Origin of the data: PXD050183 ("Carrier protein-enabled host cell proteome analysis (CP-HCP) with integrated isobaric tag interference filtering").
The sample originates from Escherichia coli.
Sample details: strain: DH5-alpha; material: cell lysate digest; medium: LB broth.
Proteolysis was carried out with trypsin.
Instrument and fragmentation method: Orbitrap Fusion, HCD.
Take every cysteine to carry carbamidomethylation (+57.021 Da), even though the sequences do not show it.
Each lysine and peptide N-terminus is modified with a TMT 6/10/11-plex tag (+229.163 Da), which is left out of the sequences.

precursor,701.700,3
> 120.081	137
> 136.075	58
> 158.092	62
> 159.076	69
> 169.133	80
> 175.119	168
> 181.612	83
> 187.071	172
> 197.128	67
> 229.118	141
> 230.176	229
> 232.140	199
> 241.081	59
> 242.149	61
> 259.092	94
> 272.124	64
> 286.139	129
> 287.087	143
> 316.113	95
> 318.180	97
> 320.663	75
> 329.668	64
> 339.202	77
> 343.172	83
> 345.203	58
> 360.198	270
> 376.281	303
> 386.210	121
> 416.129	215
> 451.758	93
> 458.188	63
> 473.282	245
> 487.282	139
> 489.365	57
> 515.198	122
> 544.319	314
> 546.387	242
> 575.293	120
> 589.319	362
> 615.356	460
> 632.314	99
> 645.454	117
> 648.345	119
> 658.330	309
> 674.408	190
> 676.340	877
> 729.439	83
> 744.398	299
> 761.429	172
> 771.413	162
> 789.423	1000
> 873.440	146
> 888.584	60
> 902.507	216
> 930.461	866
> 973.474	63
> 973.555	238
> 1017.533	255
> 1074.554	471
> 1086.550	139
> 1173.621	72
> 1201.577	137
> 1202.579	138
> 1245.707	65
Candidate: DTT[Formyl]TIIDGVGEEAAIQGR
Confidence: 0.45
Also possible: DT[Formyl]TTIIDGVGEEAAIQGR (0.40); DTTT[Formyl]IIDGVGEEAAIQGR (0.05)
Protein's organism: Escherichia coli
Observed mass: 2102.078 Da
Peak assignments for the leading candidate: 158.09 y1-NH3+ | 159.08 int(GE-CO) | 175.12 y1+ | 187.07 int(GE) | 229.12 int(ID) | 232.14 y2+ | 241.08 int(EE-H2O) | 242.15 int(IQ) | 259.09 int(EE) | 272.12 int(DGV) | 286.14 int(IDG) | 316.11 int(GEE) | 343.17 y3-NH3+ | 360.20 y3+ | 473.28 y4+ | 544.32 y5+ | 575.29 b3+ | 615.36 y6+ | 658.33 b4-H2O+ | 676.34 b4+ | 744.40 y7+ | 771.41 b5-H2O+ | 789.42 b5+ | 873.44 y8+ | 902.51 b6+ | 930.46 y9+ | 1017.53 b7+ | 1074.55 b8+ | 1086.55 y11+ | 1173.62 b9+ | 1201.58 y12+ | 1202.58 y12+ M+1